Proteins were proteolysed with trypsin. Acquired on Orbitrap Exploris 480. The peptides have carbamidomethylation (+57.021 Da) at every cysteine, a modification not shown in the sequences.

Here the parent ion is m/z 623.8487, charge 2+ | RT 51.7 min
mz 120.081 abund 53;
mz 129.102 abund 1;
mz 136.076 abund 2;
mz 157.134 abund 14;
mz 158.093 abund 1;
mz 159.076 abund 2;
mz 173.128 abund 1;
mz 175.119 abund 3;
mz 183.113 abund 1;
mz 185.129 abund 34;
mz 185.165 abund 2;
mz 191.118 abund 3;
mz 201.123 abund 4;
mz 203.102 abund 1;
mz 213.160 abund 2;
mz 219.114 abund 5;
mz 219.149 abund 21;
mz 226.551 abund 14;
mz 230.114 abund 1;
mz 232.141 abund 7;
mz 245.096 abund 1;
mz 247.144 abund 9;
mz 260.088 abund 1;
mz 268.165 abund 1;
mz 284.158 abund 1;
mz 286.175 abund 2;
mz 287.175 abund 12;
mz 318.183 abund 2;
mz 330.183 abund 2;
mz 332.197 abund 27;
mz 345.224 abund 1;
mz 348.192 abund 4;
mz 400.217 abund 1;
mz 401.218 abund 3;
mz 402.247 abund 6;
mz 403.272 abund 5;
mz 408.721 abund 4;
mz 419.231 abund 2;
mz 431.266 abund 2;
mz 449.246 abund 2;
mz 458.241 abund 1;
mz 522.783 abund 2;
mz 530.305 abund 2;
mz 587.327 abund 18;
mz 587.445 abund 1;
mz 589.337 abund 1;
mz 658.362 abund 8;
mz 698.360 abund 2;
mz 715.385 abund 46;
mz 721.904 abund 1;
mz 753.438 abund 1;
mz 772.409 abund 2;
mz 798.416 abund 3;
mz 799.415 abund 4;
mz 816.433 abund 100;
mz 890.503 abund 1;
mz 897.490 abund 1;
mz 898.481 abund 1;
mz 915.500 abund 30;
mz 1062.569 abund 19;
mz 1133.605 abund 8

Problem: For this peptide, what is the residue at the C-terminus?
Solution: Residue: arginine (R).

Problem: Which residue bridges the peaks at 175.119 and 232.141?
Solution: The interval measures 57.022 and matches glycine (G), residue mass 57.021.

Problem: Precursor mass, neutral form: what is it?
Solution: A neutral mass of 1245.683 Da follows from (m/z − 1.00728) × 2.

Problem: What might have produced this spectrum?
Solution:
1. IAFVTGAGQGIGR (confidence 99%)

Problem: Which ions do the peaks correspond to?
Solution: [(120.08, "imm F"), (157.13, "a2"), (158.09, "y1-NH3"), (159.08, "internal-TG"), (173.13, "internal-VT-CO"), (175.12, "y1"), (183.11, "internal-VT-H2O"), (185.13, "b2"), (191.12, "internal-AF-CO"), (201.12, "internal-VT"), (219.11, "internal-AF"), (219.15, "internal-FV-CO"), (230.11, "internal-TGA"), (232.14, "y2"), (247.14, "internal-FV"), (318.18, "internal-AFV"), (330.18, "internal-FVT-H2O"), (332.20, "b3"), (345.22, "y3"), (348.19, "internal-FVT"), (402.25, "y4"), (403.27, "a4"), (408.72, "y9++"), (419.23, "internal-AFVT"), (431.27, "b4"), (449.25, "y10-H2O++"), (522.78, "y11-H2O++"), (530.31, "y5"), (587.33, "y6"), (589.34, "b6"), (658.36, "y7"), (698.36, "y8-NH3"), (715.39, "y8"), (798.42, "y9-H2O"), (816.43, "y9"), (897.49, "y10-H2O"), (898.48, "y10-NH3"), (915.50, "y10"), (1062.57, "y11"), (1133.61, "y12")]

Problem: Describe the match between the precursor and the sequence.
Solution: Theoretical m/z 623.8488; mass error -0.1 ppm.